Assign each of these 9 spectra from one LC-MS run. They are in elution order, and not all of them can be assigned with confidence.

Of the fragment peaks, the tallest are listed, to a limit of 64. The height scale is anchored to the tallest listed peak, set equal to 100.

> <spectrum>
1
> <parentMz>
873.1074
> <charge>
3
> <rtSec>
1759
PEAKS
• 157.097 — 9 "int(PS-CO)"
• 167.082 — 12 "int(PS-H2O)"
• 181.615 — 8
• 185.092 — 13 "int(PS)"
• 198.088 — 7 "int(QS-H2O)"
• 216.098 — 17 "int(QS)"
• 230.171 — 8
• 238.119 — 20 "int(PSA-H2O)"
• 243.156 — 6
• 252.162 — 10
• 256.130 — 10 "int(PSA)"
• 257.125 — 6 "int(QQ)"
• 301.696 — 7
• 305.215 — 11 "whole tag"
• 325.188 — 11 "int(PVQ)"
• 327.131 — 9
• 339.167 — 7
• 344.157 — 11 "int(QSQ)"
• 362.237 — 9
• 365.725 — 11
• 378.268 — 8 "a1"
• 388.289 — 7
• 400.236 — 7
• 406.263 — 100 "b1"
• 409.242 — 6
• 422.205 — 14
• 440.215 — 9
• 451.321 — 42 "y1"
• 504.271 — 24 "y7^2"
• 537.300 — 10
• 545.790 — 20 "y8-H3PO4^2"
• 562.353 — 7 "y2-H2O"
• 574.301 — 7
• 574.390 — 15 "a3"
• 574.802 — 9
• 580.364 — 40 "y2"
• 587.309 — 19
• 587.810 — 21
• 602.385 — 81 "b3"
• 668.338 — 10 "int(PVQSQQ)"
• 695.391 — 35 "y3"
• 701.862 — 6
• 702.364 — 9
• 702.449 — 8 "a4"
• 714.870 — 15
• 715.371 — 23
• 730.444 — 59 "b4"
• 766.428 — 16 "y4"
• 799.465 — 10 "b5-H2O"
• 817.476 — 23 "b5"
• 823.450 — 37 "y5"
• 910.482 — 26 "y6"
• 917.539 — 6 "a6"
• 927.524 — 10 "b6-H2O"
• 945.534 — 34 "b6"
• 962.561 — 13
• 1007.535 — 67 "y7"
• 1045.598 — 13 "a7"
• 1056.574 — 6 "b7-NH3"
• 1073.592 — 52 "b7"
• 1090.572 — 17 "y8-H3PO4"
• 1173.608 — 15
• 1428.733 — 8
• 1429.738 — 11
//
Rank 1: [TMTpro]-TPVQSQQPSATT[Phospho]PSGADEK[TMTpro]
Match confidence: 90%
Not ruled out: [TMTpro]-TPVQSQQPS[Phospho]ATTPSGADEK[TMTpro] (5%)
The doubt is over which residue is modified.

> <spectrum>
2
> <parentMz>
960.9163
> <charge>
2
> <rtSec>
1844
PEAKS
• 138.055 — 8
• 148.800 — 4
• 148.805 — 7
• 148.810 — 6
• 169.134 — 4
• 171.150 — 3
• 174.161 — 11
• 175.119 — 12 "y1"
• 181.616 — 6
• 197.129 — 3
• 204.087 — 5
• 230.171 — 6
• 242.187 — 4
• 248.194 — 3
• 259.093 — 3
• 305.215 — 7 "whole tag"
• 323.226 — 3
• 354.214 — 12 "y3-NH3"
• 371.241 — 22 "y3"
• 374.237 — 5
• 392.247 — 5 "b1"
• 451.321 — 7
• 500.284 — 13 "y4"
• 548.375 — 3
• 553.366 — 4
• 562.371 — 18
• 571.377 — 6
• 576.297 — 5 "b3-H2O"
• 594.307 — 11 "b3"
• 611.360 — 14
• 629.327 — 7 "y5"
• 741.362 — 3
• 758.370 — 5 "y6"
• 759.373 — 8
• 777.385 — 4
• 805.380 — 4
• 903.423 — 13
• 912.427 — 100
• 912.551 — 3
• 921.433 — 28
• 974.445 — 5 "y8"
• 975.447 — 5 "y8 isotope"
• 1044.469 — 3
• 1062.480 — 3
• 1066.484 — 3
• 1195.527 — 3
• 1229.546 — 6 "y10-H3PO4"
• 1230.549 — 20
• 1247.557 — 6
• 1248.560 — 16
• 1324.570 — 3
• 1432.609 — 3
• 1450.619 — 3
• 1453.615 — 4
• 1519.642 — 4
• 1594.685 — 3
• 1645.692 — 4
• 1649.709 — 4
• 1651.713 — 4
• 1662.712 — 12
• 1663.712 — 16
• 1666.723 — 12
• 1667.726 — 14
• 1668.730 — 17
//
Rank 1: [TMTpro]-SSDWS[Phospho]SEEEEPVR
Match confidence: 85%
Not ruled out: [TMTpro]-SS[Phospho]DWSSEEEEPVR (10%)
The doubt is over which residue is modified.

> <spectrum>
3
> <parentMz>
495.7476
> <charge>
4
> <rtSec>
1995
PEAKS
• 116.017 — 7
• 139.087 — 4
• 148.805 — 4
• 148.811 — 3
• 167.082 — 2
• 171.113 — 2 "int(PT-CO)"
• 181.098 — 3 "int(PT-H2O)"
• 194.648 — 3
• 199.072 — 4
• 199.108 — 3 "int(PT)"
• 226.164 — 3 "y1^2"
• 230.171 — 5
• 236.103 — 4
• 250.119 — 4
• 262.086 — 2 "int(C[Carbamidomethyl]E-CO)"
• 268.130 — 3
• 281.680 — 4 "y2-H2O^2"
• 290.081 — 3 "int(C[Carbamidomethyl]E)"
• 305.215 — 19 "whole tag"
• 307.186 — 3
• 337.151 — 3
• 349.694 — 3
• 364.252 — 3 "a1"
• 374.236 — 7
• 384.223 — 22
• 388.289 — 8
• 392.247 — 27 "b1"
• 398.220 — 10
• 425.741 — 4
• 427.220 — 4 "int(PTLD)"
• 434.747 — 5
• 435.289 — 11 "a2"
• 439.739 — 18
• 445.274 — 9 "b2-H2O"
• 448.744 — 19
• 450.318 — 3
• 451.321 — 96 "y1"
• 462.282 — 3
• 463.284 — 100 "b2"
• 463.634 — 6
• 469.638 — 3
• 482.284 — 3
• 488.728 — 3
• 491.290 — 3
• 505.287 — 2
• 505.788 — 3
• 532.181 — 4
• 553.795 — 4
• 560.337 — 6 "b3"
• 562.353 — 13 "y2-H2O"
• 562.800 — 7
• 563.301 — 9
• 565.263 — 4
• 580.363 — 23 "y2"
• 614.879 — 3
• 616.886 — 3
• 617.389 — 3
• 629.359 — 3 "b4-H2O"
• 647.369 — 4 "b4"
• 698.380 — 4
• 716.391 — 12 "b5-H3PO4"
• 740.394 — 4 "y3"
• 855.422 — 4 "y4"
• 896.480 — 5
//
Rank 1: [TMTpro]-SAPSS[Phospho]PTLDC[Carbamidomethyl]EK[TMTpro]
Match confidence: 90%
Not ruled out: [TMTpro]-SAPSSPT[Phospho]LDC[Carbamidomethyl]EK[TMTpro] (5%)
The doubt is over which residue is modified.

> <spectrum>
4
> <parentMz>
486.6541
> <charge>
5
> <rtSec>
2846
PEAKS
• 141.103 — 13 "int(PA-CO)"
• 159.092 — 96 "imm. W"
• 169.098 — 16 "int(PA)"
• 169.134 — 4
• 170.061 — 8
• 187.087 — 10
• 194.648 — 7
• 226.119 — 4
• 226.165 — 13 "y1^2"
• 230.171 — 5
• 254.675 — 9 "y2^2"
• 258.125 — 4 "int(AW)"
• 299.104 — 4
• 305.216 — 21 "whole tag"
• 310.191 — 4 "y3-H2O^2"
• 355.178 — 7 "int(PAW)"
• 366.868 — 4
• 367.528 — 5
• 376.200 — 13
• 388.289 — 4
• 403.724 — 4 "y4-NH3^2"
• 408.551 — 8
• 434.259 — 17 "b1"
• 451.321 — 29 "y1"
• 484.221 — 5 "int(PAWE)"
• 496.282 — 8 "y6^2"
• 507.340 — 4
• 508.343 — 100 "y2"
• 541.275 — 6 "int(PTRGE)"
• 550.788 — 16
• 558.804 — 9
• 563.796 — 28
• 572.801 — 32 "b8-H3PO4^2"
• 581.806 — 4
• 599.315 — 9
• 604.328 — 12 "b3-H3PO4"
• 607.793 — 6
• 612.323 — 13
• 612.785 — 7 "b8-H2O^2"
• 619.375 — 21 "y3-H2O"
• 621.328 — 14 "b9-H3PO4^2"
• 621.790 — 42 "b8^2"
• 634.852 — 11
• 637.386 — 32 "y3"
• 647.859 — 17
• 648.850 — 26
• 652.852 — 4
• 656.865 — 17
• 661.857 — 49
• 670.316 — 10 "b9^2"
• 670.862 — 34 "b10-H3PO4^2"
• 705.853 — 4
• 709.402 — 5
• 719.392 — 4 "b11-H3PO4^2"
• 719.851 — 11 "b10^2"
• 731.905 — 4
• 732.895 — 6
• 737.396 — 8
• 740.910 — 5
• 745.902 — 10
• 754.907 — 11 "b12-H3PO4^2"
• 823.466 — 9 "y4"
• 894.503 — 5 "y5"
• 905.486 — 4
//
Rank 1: [TMTpro]-ETS[Phospho]PTRGEPVPAWEGK[TMTpro]
Match confidence: 85%
Not ruled out: [TMTpro]-ET[Phospho]SPTRGEPVPAWEGK[TMTpro] (10%)
The doubt is over which residue is modified.

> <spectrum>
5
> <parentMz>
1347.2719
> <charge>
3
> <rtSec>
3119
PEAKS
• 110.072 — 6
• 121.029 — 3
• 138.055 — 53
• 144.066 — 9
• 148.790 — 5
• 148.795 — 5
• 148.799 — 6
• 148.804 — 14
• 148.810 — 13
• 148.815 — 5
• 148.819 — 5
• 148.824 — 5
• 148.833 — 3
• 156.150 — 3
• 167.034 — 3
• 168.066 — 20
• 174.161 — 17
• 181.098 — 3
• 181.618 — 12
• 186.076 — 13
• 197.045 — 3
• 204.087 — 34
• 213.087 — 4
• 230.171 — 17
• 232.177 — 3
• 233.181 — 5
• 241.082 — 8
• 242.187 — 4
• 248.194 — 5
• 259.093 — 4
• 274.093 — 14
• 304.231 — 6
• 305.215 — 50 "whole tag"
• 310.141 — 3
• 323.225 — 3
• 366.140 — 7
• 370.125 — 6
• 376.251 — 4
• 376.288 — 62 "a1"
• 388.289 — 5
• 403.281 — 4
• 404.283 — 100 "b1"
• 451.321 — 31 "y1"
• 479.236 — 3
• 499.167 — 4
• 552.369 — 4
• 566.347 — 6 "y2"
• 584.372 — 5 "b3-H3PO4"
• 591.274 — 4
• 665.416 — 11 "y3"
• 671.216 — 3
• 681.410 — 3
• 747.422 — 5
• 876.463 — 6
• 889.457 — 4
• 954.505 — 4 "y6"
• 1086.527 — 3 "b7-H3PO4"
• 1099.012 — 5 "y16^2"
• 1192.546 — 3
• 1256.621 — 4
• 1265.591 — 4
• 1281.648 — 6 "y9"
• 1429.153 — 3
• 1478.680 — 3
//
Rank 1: [TMTpro]-VPT[Phospho]EEEDGSSLEADMEC[Carbamidomethyl]PNQRPTESSDVDK[TMTpro]
Match confidence: 70%
Not ruled out: [TMTpro]-VPTEEEDGS[Phospho]SLEADMEC[Carbamidomethyl]PNQRPTESSDVDK[TMTpro] (10%); [TMTpro]-VPTEEEDGSS[Phospho]LEADMEC[Carbamidomethyl]PNQRPTESSDVDK[TMTpro] (5%)
The doubt is over which residue is modified.

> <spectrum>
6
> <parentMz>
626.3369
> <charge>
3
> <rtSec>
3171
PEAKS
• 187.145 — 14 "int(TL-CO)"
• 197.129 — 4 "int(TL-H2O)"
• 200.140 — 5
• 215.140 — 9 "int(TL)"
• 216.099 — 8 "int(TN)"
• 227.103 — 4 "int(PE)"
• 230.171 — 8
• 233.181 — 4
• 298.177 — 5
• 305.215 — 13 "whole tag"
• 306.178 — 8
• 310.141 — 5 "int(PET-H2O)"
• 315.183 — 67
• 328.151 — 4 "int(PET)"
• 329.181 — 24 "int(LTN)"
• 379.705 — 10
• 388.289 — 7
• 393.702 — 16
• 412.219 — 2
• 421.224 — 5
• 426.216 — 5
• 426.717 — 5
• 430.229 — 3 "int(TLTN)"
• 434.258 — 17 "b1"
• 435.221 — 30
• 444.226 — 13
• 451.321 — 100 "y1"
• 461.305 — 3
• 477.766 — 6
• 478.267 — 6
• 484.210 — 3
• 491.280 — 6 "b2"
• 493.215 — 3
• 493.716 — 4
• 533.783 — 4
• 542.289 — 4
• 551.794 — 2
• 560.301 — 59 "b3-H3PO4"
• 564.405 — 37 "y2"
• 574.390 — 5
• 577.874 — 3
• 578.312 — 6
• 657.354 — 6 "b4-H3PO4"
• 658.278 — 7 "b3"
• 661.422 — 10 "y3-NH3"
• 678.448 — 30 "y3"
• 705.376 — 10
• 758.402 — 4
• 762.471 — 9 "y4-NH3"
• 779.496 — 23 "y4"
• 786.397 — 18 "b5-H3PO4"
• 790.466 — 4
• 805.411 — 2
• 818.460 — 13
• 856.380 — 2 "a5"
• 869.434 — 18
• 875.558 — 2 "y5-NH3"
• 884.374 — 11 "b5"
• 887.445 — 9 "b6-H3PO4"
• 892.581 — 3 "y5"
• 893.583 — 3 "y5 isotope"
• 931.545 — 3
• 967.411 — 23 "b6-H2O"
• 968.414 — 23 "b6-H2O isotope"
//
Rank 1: [TMTpro]-EGS[Phospho]PETLTNLK[TMTpro]
Match confidence: 99%

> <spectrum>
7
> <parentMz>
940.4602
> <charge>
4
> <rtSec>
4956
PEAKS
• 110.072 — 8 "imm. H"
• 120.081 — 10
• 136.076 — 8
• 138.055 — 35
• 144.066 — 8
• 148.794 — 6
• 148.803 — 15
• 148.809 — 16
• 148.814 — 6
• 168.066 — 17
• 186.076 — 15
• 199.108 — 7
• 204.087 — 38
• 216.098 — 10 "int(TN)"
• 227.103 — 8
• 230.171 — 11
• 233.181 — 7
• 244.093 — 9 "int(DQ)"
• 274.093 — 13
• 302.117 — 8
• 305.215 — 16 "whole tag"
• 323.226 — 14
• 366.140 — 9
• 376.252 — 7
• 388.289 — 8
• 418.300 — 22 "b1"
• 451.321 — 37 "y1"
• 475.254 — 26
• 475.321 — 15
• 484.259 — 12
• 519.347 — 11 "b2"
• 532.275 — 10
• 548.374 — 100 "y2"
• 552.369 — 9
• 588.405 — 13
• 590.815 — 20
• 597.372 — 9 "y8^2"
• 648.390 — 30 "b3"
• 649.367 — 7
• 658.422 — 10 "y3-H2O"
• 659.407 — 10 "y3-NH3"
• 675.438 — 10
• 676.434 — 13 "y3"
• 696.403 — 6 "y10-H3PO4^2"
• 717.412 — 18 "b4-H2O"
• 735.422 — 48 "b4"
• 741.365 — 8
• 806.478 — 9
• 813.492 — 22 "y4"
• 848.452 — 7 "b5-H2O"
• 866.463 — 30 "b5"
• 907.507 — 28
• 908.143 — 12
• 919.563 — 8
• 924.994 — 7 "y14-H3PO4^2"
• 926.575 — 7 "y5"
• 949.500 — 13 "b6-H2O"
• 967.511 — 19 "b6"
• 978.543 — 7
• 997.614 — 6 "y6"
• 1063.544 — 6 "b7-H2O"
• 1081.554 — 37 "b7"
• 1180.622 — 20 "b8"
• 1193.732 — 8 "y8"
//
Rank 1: [TMTpro]-LTESMTNVLEGDSMDQDVES[Phospho]PVAIHQPK[TMTpro]
Match confidence: 98%

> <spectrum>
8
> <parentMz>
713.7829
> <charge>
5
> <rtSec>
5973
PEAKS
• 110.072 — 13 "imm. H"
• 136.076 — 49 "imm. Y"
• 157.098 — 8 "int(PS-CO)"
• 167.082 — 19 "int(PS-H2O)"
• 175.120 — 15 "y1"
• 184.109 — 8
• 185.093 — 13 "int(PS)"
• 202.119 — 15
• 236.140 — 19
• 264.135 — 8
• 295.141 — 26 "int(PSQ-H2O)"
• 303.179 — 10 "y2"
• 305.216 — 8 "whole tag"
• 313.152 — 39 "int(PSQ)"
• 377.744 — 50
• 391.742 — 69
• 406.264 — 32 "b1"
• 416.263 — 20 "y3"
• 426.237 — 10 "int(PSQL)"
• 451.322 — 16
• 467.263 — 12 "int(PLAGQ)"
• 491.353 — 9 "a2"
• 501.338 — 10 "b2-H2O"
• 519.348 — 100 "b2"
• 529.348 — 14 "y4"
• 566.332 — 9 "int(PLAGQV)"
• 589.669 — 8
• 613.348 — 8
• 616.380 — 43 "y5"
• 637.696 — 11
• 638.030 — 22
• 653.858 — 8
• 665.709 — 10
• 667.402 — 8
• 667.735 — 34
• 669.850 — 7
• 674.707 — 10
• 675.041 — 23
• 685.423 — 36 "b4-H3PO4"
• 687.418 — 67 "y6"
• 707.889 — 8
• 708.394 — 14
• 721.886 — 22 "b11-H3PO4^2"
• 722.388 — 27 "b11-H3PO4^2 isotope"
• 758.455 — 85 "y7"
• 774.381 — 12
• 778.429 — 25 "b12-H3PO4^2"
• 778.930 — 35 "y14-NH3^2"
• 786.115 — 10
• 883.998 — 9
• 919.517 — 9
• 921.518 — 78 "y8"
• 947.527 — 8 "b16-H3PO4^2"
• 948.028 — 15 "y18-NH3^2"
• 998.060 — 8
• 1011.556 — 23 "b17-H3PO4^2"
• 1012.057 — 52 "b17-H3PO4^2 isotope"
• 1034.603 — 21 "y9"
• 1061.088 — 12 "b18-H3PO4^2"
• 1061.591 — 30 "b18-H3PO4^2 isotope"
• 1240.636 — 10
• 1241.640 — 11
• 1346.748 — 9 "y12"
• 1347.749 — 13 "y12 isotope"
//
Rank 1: [TMTpro]-TLPS[Phospho]PPPEEAHLPLAGQVPSQLYAASLLQR
Match confidence: 99%

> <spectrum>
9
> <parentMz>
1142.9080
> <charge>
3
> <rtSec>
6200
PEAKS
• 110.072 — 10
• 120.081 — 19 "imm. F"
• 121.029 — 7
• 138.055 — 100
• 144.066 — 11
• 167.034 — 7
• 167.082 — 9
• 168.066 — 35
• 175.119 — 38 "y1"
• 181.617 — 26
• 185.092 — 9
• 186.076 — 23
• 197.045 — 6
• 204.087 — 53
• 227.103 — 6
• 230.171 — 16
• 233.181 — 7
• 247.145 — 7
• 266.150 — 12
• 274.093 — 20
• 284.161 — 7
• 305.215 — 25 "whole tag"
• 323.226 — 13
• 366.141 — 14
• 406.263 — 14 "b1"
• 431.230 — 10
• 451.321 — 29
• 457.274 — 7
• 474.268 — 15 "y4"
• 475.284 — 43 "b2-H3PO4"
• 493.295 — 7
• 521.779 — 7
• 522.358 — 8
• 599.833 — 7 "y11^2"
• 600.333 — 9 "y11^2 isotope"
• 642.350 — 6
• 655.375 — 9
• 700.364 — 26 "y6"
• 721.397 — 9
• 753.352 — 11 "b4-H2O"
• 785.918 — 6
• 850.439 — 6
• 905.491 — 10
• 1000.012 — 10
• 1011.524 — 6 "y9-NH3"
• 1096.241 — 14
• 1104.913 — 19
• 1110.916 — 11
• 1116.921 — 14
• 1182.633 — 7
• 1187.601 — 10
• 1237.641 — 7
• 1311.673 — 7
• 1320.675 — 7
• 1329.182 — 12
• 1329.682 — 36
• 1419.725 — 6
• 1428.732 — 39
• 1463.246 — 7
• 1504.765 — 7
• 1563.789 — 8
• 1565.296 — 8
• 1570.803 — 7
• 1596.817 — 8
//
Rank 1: [TMTpro]-TS[Phospho]PTPSVFVELGEEELEAVTARPEAVER
Match confidence: 45%
Not ruled out: [TMTpro]-TSPT[Phospho]PSVFVELGEEELEAVTARPEAVER (15%)
The doubt is over which residue is modified.

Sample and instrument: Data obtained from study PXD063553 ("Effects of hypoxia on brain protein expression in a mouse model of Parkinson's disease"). The material is from Mus musculus. The study tests whether chronic continuous hypoxia (11% oxygen) prevents neurodegeneration in a mouse Parkinson's disease model made by intrastriatal injection of alpha-synuclein preformed fibrils, with alpha-synuclein monomer as the control. Substantia nigra proteomes and phosphoproteomes from four groups (monomer or fibril injection, each under normoxia or hypoxia) were quantified by TMTpro multiplexing. The sample: strain: C57BL/6J; material: substantia nigra; extract: phosphopeptide enrichment (Fe-NTA); method: TMTpro multiplex, Orbitrap LC-MS/MS; mixed conditions: alpha-synuclein monomer or preformed fibril injection, normoxia (21% oxygen) or hypoxia (11% oxygen). The protease here was trypsin. The spectra were recorded with HCD fragmentation.